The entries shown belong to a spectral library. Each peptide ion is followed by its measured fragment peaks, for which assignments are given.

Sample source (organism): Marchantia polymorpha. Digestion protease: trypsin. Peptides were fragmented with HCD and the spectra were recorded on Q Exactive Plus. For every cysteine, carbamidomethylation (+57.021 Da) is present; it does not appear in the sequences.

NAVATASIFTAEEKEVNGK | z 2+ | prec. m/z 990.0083
110.001 / 116
158.092 / 205 (a2)
186.087 / 652 (b2)
204.134 / 154 (y2)
257.159 / 150 (a3)
285.155 / 999 (b3)
318.177 / 292 (y3)
339.167 / 119 (b4-NH3)
356.192 / 385 (b4)
358.173 / 100
417.246 / 115 (y4)
439.229 / 220 (b5-H2O)
457.240 / 170 (b5)
493.241 / 100
510.267 / 308 (b6-H2O)
528.274 / 175 (b6)
546.288 / 139 (y5)
597.298 / 208 (b7-H2O)
615.309 / 123 (b7)
674.381 / 119 (y6)
692.369 / 194
710.383 / 102 (b8-H2O)
803.420 / 180 (y7)
812.413 / 190 (y15 2+)
847.930 / 275 (y16 2+)
897.467 / 261 (y17 2+)
932.453 / 163
972.485 / 104
981.003 / 295 (parent-H2O 2+)
1003.503 / 265 (y9)
1104.545 / 393 (y10)
1233.598 / 109 (y11-H2O)
1251.618 / 997 (y11)
1364.698 / 317 (y12)
1451.735 / 695 (y13)
1522.763 / 381 (y14)
1623.817 / 358 (y15)
1661.821 / 96 (b16)
1694.862 / 571 (y16)
1695.834 / 197
Estimated probability: 99%

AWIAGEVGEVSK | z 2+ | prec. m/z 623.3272
120.081 / 45
129.102 / 50 (y1-H2O)
130.065 / 40
130.086 / 17 (y1-NH3)
132.081 / 111
136.076 / 44
143.118 / 17
147.113 / 48 (y1)
157.133 / 44 (internal-IA-CO)
159.091 / 45 (imm W)
175.119 / 27
185.128 / 39 (internal-IA)
187.086 / 273
213.102 / 24
230.128 / 309 (a2)
234.144 / 70 (y2)
242.150 / 22 (internal-IAG)
254.149 / 28
258.123 / 999 (b2)
272.175 / 40
286.138 / 41 (internal-GEV)
333.213 / 61 (y3)
357.177 / 21 (internal-AGEV)
371.207 / 162 (b3)
442.245 / 24 (b4)
462.256 / 25 (y4)
519.275 / 111 (y5)
543.235 / 39
571.270 / 19
618.344 / 97 (y6)
642.307 / 33
656.321 / 17
747.388 / 49 (y7)
755.391 / 24
804.408 / 333 (y8)
875.445 / 509 (y9)
948.491 / 17
960.452 / 18
966.503 / 20
988.528 / 309 (y10)
Estimated probability: 99%

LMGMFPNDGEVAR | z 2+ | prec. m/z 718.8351
102.055 / 39 (imm E)
104.053 / 46 (imm M)
120.081 / 183 (imm F)
129.102 / 84
130.086 / 40
136.075 / 81
147.112 / 74
169.133 / 206
173.128 / 46
175.089 / 47
175.118 / 107 (y1)
185.164 / 39
189.068 / 61 (internal-MG)
197.128 / 35
200.139 / 53
201.123 / 42
217.136 / 252 (a2)
228.132 / 39
245.131 / 108 (b2)
263.138 / 118
283.143 / 40
302.151 / 358 (b3)
320.108 / 95 (internal-MGM)
336.138 / 83 (internal-GMF)
357.195 / 134
405.197 / 64
429.208 / 231 (y8 2+)
439.184 / 36
449.221 / 59
502.741 / 126 (y9 2+)
531.288 / 173 (y5)
729.417 / 47
760.351 / 69 (y7)
771.390 / 61
857.408 / 999 (y8)
901.457 / 45
1004.475 / 297 (y9)
1103.513 / 39
1135.506 / 48 (y10)
1192.537 / 292 (y11)
Estimated probability: 99%

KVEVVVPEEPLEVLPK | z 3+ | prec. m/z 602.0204
102.055 / 299 (imm E)
120.081 / 153
129.102 / 182 (y1-H2O)
147.112 / 140 (y1)
183.149 / 334
185.164 / 250
199.107 / 226 (internal-PE-CO)
211.144 / 120 (b2-NH3)
227.102 / 532 (internal-PE)
235.107 / 351
244.165 / 566 (y2)
263.102 / 441
328.186 / 160 (internal-VEV)
340.186 / 143 (b3-NH3)
356.144 / 542 (internal-PEE)
357.248 / 168 (y3)
398.251 / 646 (y7 2+)
427.254 / 144 (internal-VEVV)
439.254 / 266 (b4-NH3)
445.207 / 279
456.279 / 125 (b4)
527.353 / 137 (a5)
552.339 / 225 (internal-PLEVL)
555.349 / 583 (b5)
566.816 / 119 (y10-H2O 2+)
575.820 / 429 (y10 2+)
585.358 / 197 (y5)
626.425 / 174 (a6)
628.339 / 874
654.416 / 999 (b6)
698.443 / 167 (y6)
741.424 / 153
795.496 / 704 (y7)
828.455 / 460
880.511 / 181 (b8)
924.536 / 199 (y8)
941.540 / 139
989.540 / 110
1009.554 / 122 (b9)
1150.632 / 160 (y10)
Estimated probability: 99%

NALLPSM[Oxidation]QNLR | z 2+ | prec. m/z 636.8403
102.055 / 39
110.071 / 100
120.081 / 81
129.102 / 109
130.086 / 48
136.075 / 184
143.117 / 38
147.113 / 78
158.092 / 118 (a2)
171.149 / 75
175.119 / 114 (y1)
186.087 / 315 (b2)
199.180 / 67
200.138 / 56
221.128 / 89
244.165 / 61
271.176 / 191 (a3)
272.172 / 122
281.159 / 45 (b3-H2O)
282.143 / 74 (b3-NH3)
288.201 / 107 (y2)
299.170 / 818 (b3)
345.214 / 37
412.256 / 49 (b4)
431.216 / 325 (y7 2+)
487.756 / 52 (y8 2+)
521.257 / 46
608.308 / 42
634.331 / 37
703.376 / 79
704.369 / 48
764.369 / 64 (y6)
797.423 / 641 (y7-CH4SO)
816.453 / 41
861.422 / 999 (y7)
879.391 / 63
910.509 / 113 (y8-CH4SO)
929.537 / 36
974.503 / 195 (y8)
1023.488 / 49
Estimated probability: 99%